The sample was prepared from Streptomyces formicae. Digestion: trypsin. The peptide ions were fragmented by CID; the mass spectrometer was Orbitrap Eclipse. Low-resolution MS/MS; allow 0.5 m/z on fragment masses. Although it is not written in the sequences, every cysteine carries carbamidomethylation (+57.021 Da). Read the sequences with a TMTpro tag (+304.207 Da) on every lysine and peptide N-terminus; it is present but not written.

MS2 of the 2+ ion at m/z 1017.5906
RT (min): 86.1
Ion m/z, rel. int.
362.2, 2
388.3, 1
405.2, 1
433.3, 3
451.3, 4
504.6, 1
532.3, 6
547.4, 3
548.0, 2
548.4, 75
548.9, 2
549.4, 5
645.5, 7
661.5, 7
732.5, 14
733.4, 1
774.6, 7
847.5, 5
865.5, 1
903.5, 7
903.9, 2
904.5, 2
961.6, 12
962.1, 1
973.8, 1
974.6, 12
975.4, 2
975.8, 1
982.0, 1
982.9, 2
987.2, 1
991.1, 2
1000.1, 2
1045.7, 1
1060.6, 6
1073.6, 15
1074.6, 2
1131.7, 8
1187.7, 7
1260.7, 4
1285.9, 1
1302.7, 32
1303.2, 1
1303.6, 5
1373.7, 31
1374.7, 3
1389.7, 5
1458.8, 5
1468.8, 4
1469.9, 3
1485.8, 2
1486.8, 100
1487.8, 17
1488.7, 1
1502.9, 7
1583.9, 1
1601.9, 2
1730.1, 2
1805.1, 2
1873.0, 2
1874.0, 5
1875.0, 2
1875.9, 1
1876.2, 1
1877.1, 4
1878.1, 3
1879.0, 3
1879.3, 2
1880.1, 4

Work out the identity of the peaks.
[(451.3, "y1"), (548.4, "y2"), (661.5, "y3"), (732.5, "y4"), (847.5, "y5"), (961.6, "y6"), (1060.6, "y7"), (1131.7, "y8"), (1260.7, "y9"), (1389.7, "y10"), (1502.9, "y11"), (532.3, "b3"), (645.5, "b4"), (774.6, "b5"), (903.5, "b6"), (974.6, "b7"), (1073.6, "b8"), (1187.7, "b9"), (1302.7, "b10"), (1373.7, "b11"), (1486.8, "b12"), (1485.8, "y11-NH3"), (1468.8, "b12-H2O"), (1458.8, "a12"), (733.4, "y4 isotope"), (975.4, "b7 isotope"), (1074.6, "b8 isotope"), (1374.7, "b11 isotope"), (1487.8, "b12 isotope")]

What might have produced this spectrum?
GAVLEEAVNDALPK
Probability: 0.99
Other candidates: none close

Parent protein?
Trigger factor (tig, A0ABY3WR90), residues 61 to 74.

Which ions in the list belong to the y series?
y1, y2, y3, y4, y5, y6, y7, y8, y9, y10 and y11.

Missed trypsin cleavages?
There are none.